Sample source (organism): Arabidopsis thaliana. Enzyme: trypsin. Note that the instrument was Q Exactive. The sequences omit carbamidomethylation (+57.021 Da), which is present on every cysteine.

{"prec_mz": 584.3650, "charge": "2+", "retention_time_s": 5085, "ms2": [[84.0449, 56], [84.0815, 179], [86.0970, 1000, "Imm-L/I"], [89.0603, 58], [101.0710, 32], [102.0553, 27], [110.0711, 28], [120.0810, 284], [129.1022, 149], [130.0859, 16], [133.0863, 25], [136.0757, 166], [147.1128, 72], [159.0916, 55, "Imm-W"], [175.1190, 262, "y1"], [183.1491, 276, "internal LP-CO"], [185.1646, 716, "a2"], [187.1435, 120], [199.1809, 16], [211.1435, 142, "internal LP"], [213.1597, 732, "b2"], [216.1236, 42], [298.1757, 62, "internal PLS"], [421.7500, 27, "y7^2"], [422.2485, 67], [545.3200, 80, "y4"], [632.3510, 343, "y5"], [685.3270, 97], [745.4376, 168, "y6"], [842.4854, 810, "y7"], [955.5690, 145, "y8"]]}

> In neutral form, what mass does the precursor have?
The m/z less the proton mass (1.00728), all multiplied by 2, is 1166.715 Da.

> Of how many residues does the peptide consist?
A total of 10 residues.

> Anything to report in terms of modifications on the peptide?
No, nothing to report.

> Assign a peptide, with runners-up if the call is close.
VLLPLSWAIR (confidence 0.99)

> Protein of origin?
Probable serine/threonine-protein kinase PBL16 (PBL16, Q9FM85), residues 175 to 184; number of other genes with the same peptide: 1.

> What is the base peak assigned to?
For m/z 86.0970, the assignment is Imm-L/I: the immonium ion of leucine or isoleucine.

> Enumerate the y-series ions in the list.
y1, y4, y5, y6, y7 and y8.